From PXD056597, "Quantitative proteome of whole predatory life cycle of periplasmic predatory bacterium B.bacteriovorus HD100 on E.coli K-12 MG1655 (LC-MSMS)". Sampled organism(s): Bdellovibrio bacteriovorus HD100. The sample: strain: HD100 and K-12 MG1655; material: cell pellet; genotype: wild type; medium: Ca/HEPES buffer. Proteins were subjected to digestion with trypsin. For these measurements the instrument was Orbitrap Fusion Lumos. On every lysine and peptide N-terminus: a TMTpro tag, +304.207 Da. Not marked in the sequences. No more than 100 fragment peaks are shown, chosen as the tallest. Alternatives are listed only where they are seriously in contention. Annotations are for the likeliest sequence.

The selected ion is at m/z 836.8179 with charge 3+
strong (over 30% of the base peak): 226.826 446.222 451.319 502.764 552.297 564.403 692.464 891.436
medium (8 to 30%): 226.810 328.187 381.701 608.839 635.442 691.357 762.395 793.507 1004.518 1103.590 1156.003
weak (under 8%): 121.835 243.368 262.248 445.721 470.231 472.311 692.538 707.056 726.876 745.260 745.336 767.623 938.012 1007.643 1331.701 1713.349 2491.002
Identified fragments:
internal-VID	328.187
y1	451.319
y2	564.403
y3	635.442
b4	691.357
y4	692.464
b5	762.395
y5	793.507
b6	891.436
b7	1004.518
y7	1007.643
b8	1103.590
b10	1331.701
Best match: GAEEAELVIDVATLTGAIK (very high)
Modifications: only the fixed ones
Mass error: -1.0 ppm
Intensity explained: 41%
Cleavages seen: 12 of 18
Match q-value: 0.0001
Protein match: Aminopeptidase (B9G79_06505, A0A1Z3N6X9)
Protein positions: 379-397
Precursor neutral mass: 2507.432 Da